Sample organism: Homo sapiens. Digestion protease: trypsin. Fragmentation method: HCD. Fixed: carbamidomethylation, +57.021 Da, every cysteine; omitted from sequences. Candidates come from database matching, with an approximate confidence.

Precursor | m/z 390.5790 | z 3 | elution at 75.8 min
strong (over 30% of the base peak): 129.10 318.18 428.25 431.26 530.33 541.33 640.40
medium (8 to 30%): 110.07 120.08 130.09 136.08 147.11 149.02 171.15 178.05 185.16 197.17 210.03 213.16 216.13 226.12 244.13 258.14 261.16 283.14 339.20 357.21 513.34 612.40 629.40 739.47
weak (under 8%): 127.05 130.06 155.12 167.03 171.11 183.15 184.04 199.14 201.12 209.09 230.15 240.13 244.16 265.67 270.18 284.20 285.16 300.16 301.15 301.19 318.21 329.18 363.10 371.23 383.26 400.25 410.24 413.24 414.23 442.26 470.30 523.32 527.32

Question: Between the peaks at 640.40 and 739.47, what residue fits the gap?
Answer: The residue mass of valine (V) is 99.07, which matches the gap of 99.07.

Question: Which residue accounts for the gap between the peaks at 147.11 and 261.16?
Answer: The two peaks differ by 114.05; this matches asparagine (N), residue mass 114.04.

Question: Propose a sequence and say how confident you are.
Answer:
1. KEVAIVVLGNK [firm]

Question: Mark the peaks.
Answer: 129.10 (y1-H2O), 130.09 (y1-NH3), 147.11 (y1), 171.11 (VA internal), 171.15 (VV-CO internal), 185.16 (IV-CO internal), 199.14 (VV internal), 213.16 (IV internal), 216.13 (y4 2+), 230.15 (a2), 240.13 (b2-H2O), 244.13 (y2-NH3), 258.14 (b2), 261.16 (y2), 265.67 (y5 2+), 270.18 (VLG internal), 284.20 (VAI internal), 285.16 (LGN internal), 300.16 (EVA internal), 301.15 (y3-NH3), 318.18 (y3), 339.20 (b3-H2O), 357.21 (b3), 383.26 (VAIV internal), 400.25 (a4), 410.24 (b4-H2O), 414.23 (y4-NH3), 428.25 (b4), 431.26 (y4), 513.34 (a5), 523.32 (b5-H2O), 530.33 (y5), 541.33 (b5), 612.40 (a6), 629.40 (y6), 640.40 (b6), 739.47 (b7)

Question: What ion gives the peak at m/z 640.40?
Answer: For m/z 640.40, the assignment is b6: the first 6 residues (KEVAIV), charge 1+.

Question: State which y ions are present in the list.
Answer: y1, y2, y3, y4, y5 and y6.